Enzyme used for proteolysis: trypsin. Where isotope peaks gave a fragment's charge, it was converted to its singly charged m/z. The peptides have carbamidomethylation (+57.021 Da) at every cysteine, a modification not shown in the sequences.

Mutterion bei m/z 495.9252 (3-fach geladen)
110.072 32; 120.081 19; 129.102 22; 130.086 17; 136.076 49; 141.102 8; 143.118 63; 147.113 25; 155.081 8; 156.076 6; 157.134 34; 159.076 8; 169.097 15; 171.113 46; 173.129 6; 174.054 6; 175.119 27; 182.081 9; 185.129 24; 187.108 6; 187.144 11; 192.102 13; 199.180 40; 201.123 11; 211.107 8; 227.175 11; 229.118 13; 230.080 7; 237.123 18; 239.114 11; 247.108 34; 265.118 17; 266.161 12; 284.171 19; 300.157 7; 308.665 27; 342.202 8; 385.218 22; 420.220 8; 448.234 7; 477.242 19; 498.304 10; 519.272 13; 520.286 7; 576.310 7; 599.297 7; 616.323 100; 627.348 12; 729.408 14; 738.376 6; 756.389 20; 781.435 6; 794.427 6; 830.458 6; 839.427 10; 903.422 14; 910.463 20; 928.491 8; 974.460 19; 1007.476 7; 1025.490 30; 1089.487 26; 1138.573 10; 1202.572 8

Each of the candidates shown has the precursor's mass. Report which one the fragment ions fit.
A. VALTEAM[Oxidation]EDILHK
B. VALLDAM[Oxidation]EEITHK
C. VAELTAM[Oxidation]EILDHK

Option B.

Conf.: very high, 99%
What each peak is:
147.113  y_1+
284.171  y_2+
385.218  y_3+
498.304  y_4+
627.348  y_5+
756.389  y_6+
903.422  y_7+
974.460  y_8+
1089.487  y_9+
1202.572  y_10+
171.113  b_2+
129.102  y_1-H2O+
130.086  y_1-NH3+
266.161  y_2-H2O+
738.376  y_6-H2O+
839.427  y_7-CH4SO+
910.463  y_8-CH4SO+
1025.490  y_9-CH4SO+
1138.573  y_10-CH4SO+
143.118  a_2+
300.157  internal LDA
342.202  internal LLD
110.072  immonium H